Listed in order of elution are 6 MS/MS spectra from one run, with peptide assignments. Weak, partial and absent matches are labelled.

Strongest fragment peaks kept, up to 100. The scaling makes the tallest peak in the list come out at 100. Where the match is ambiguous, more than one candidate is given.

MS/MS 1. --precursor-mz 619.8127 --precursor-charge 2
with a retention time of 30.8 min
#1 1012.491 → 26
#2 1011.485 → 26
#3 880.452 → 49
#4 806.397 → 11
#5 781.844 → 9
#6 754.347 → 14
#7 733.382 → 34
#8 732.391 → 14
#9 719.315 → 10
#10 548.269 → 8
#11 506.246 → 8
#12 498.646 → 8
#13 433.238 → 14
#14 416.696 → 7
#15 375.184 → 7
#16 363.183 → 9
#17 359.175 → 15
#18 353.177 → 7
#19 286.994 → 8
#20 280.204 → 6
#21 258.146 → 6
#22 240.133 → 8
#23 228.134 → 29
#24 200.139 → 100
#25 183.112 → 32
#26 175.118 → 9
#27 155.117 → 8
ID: NLMFK[Carbamidomethyl]DSAQK (leaning, 75%); else other (doubtful, 25%)
Precursor neutral mass: 1237.611 Da
Assigned peaks: 433.238: y4, 548.269: y5, 733.382: y6, 880.452: y7, 1011.485: y8, 228.134: b2, 359.175: b3, 506.246: b4, 806.397: b6, 258.146: y2-NH3, 200.139: a2, 1012.491: y8 iso1

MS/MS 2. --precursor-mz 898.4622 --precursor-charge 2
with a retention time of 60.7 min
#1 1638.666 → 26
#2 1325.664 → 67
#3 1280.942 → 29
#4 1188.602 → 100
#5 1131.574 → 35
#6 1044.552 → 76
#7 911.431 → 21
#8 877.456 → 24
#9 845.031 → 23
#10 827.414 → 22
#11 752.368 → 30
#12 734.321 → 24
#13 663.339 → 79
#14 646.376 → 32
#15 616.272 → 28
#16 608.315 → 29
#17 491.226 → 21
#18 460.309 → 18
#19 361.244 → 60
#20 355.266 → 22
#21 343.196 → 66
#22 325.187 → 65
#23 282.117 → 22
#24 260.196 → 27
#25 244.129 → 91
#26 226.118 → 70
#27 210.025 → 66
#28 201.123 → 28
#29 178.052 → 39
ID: [Carbamyl]-VTVQHGSPATEGEVTLK (fairly confident, 90%)
Modified residues: carbamylation on the N-terminus; Calculated monoisotopic mass: 1794.9112 Da; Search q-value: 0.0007; Precursor neutral mass: 1794.910 Da; Order not shown by the fragments: P8-E11, G12-E13, L16-K17
Assigned peaks: 260.196: y2, 361.244: y3, 460.309: y4, 646.376: y6, 1044.552: y10, 1131.574: y11, 1188.602: y12, 1325.664: y13, 663.339: y13²⁺, 827.414: y16²⁺, 244.129: b2, 343.196: b3, 608.315: b5, 752.368: b7, 226.118: b2-H2O, 325.187: b3-H2O, 201.123: int TV, 282.117: int HGS

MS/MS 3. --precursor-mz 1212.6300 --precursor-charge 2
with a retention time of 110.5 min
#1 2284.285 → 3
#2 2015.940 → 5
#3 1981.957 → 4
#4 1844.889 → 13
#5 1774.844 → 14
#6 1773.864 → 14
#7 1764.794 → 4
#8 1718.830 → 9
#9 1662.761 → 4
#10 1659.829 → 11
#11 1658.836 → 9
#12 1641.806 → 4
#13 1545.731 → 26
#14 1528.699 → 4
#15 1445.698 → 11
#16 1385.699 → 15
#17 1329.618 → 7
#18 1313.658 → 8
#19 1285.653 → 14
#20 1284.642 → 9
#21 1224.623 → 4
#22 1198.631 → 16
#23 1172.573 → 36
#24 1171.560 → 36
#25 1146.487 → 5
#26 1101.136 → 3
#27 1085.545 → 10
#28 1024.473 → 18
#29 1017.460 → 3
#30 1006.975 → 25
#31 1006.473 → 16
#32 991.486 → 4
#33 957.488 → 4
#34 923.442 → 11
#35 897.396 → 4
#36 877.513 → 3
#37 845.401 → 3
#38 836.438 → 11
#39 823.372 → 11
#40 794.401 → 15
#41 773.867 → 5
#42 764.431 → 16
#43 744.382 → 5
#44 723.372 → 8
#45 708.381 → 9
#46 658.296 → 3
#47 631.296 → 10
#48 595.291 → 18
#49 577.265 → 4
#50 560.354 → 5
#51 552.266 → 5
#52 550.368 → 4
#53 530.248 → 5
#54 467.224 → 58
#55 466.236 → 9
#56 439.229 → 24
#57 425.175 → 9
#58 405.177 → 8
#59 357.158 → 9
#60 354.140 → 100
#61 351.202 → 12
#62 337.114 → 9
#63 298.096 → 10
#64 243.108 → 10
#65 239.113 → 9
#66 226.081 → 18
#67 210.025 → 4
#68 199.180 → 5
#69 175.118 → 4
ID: IILTHADLTMDIQNVITHSMR picked at isotope +2 (confident, 99%)
Modified residues: none; Calculated monoisotopic mass: 2421.2508 Da; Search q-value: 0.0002; Precursor neutral mass: 2423.245 Da (M+2 peak); Order not shown by the fragments: I1-T4, T9-M10, N14-V15, H18-M20
Assigned peaks: 175.118: y1, 530.248: y4, 631.296: y5, 744.382: y6, 957.488: y8, 1085.545: y9, 1198.631: y10, 1313.658: y11, 1545.731: y13, 1658.836: y14, 1773.864: y15, 1844.889: y16, 1981.957: y17, 991.486: y17²⁺, 764.431: b7, 877.513: b8, 1224.623: b11, 1528.699: y13-NH3, 1641.806: y14-NH3, 560.354: b5-H2O, 199.180: a2, 425.175: int THAD, 439.229: int ITHS, 1659.829: y14 iso1

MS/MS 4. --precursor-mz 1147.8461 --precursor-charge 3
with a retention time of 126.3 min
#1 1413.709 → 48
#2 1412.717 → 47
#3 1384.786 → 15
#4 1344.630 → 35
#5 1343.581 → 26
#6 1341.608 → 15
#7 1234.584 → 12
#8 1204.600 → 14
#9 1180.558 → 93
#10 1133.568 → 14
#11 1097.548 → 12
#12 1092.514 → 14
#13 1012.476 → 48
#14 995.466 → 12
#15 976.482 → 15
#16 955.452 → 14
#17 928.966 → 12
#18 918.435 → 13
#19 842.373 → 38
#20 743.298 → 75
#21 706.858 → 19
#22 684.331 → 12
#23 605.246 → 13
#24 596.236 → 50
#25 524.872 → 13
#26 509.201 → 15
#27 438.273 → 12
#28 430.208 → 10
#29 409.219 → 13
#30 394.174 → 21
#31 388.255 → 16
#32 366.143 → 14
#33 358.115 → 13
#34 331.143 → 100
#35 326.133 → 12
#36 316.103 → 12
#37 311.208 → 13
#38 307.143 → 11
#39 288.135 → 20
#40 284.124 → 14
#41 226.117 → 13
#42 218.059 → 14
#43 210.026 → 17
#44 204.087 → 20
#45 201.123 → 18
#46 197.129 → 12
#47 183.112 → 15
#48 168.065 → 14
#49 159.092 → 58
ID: ADSPSSFYNC[Carbamidomethyl]ANGITWIQSC[Carbamidomethyl]PAGLVFSDSC[Carbamidomethyl]K picked at isotope +2 (leaning, 70%); else ADSPSSFYNC[Carbamidomethyl]AN[Deamidated]GITWIQSC[Carbamidomethyl]PAGLVFSDSC[Carbamidomethyl]K picked at isotope +1 (doubtful, 15%); else other (doubtful, 15%)
The 1 Da shift has two readings: isotope or deamidation.
Precursor neutral mass: 3440.516 Da (M+2 peak)
Assigned peaks, assuming the first: 307.143: y2, 394.174: y3, 509.201: y4, 596.236: y5, 743.298: y6, 842.373: y7, 955.452: y8, 1012.476: y9, 1180.558: y11, 226.117: int PAG, 159.092: Imm-W

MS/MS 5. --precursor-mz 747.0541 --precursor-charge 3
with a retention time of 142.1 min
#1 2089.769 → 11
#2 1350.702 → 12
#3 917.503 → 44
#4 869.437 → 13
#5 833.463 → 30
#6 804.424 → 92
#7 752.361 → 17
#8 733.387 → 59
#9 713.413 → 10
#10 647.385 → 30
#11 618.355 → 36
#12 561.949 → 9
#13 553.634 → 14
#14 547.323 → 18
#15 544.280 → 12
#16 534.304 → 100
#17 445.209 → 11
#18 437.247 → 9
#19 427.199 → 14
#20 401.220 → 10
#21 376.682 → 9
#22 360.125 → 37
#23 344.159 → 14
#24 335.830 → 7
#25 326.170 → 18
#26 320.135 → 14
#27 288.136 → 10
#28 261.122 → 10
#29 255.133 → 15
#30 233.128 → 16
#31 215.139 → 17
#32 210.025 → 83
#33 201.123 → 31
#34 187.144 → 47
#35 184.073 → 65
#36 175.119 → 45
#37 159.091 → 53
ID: TLWTILEGTDQM[Oxidation]WLPVYR picked at isotope +1 (fairly confident, 85%); else other (doubtful, 15%)
Modified residues: oxidation on M12; Calculated monoisotopic mass: 2237.1191 Da; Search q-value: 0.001; Precursor neutral mass: 2238.140 Da (M+1 peak); Order not shown by the fragments: T1-L2, T4-M12, V16-Y17
Assigned peaks: 175.119: y1, 437.247: y3, 534.304: y4, 647.385: y5, 833.463: y6, 215.139: b2, 401.220: b3, 187.144: a2, 159.091: Imm-W

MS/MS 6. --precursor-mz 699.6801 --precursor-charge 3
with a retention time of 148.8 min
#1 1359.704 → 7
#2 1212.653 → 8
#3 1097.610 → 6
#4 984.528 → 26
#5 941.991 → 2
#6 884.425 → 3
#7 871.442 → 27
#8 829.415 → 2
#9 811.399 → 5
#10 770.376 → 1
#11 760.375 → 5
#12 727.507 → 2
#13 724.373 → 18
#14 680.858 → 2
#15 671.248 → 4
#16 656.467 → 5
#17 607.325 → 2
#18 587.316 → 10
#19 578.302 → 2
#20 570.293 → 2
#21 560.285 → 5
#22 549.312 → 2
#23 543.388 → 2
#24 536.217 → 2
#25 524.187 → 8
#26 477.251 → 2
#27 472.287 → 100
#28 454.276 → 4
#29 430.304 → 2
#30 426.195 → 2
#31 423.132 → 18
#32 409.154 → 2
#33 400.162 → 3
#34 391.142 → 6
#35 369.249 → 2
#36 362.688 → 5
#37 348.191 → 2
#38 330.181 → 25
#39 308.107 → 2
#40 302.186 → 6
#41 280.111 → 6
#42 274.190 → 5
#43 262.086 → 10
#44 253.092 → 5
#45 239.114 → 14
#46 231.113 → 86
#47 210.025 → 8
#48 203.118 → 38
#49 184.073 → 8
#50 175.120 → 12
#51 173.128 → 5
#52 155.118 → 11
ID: [Delta:H(2)C(2)]-FGVFTC[Carbamidomethyl]FDILFHDPTVR (fairly confident, 90%)
Modified residues: an acetaldehyde adduct on the N-terminus and carbamidomethylation on C6; Calculated monoisotopic mass: 2096.0190 Da; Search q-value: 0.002; Precursor neutral mass: 2096.018 Da; Order not shown by the fragments: F1-G2, P14-T15
Assigned peaks: 175.120: y1, 274.190: y2, 472.287: y4, 587.316: y5, 724.373: y6, 362.688: y6²⁺, 871.442: y7, 984.528: y8, 1097.610: y9, 549.312: y9²⁺, 1212.653: y10, 1359.704: y11, 760.375: y12²⁺, 884.425: y14²⁺, 231.113: b2, 330.181: b3, 477.251: b4, 578.302: b5, 454.276: y4-H2O, 570.293: y5-NH3, 560.285: b5-H2O, 203.118: a2, 302.186: a3, 253.092: int HD, 262.086: int TC[Carbamidomethyl], 280.111: int C[Carbamidomethyl]F-CO, 308.107: int C[Carbamidomethyl]F, 348.191: int VFT, 391.142: int FTC[Carbamidomethyl]-H2O, 400.162: int FHD, 409.154: int FTC[Carbamidomethyl], 423.132: int C[Carbamidomethyl]FD, 536.217: int C[Carbamidomethyl]FDI

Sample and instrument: Sample origin: Salmo salar. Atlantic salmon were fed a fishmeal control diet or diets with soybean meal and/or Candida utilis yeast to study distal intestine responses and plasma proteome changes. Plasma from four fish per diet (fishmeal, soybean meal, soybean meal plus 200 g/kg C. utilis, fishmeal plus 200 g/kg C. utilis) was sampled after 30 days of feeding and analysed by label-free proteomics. Sample conditions: material: blood plasma. Proteins were proteolysed with trypsin. MS instrument: Q Exactive.